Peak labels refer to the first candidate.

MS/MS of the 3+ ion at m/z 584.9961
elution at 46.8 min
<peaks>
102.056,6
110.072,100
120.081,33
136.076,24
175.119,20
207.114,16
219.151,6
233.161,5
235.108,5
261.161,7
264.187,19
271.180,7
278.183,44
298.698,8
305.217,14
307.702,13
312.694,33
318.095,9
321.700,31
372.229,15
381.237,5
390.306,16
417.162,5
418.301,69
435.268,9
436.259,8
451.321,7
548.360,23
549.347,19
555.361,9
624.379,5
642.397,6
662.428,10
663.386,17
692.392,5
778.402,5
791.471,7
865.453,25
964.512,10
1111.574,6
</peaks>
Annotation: 110.072 [immonium H] | 120.081 [immonium F] | 175.119 [y1] | 207.114 [internal-SF-CO] | 235.108 [internal-SF] | 261.161 [internal-IF] | 271.180 [y2-NH3] | 278.183 [b2++] | 305.217 [cleaved tag] | 312.694 [b3-H2O++] | 318.095 [internal-SDD] | 321.700 [b3++] | 390.306 [a1] | 417.162 [internal-VSDD] | 418.301 [b1] | 435.268 [y3] | 548.360 [y4] | 555.361 [b2] | 624.379 [b3-H2O] | 642.397 [b3] | 663.386 [y5] | 778.402 [y6] | 865.453 [y7] | 964.512 [y8] | 1111.574 [y9]
Peptide call: (+304.21)-LHSFVSDDIFLR
Probability correct: 0.99
Other contenders: none close
Monoisotopic mass: 1751.9531 Da | Error: +7.6 ppm | Explained intensity: 77% | Bonds covered: 10 of 11

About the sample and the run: Species sampled: Mus musculus. Experimental condition: material: medial prefrontal cortex. The digestion used trypsin. Spectra from Orbitrap Fusion Lumos.